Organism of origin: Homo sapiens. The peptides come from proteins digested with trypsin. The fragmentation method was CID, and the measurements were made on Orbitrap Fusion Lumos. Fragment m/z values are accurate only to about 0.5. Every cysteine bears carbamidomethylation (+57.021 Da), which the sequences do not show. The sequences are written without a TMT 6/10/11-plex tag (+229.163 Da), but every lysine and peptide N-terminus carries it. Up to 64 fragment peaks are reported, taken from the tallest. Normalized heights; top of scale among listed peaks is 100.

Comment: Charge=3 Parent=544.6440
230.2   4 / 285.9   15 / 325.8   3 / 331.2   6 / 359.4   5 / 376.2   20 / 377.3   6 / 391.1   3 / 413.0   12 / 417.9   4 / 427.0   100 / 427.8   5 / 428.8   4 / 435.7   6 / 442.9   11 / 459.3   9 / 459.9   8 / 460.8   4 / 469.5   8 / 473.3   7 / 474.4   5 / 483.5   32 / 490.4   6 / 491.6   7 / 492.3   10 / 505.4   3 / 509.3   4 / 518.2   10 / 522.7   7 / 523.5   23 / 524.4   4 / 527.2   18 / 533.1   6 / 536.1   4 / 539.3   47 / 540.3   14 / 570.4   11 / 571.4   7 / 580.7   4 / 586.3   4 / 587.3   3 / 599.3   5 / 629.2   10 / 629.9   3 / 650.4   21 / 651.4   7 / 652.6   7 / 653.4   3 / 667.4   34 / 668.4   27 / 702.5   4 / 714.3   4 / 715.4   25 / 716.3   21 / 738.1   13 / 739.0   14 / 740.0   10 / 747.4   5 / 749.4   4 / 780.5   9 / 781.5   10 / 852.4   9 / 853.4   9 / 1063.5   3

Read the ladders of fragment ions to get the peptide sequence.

Precursor m/z 544.6440 at 3+ works out to 1630.910 Da neutral mass.

y ladder from the C-terminus, baseline water + proton = 19.018:
y1 376.2: +357.2 = K(+229.16)
y2 539.3: +163.1 = Y
y3 667.4: +128.1 = Q
y4 780.5: +113.1 = L/I
From the last y ion to the whole peptide (MH+): 851.4 = an open gap

Stepping through the b ions from the N-terminus, beginning from a proton (1.007):
b2 473.3: +472.3 = a gap (could be D + Q, or E + N, or G + W, or R + S, after taking off the terminal +229.16, in either order)
b3 586.3: +113.0 = L/I
b4 715.4: +129.1 = E
b5 852.4: +137.0 = H

Reading, N- to C-terminus: [472.3 Da]LEHLQYK (unresolved stretches are given as masses). Each L may be isoleucine.

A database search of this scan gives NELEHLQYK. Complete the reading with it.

[TMT6plex]-NE accounts for the 472.3 gap (calc. 472.248).
Its calculated mass is 1630.908 Da, and the precursor gives 1630.910.

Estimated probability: 99%
Assignments:
376.2: y1
377.3: y1 isotope
427.0: b5 2+
459.3: y5 2+
473.3: b2
483.5: b6 2+
539.3: y2
540.3: y2 isotope
586.3: b3
629.2: b8 2+
650.4: y3-NH3
651.4: y3-NH3 isotope
667.4: y3
715.4: b4
780.5: y4
852.4: b5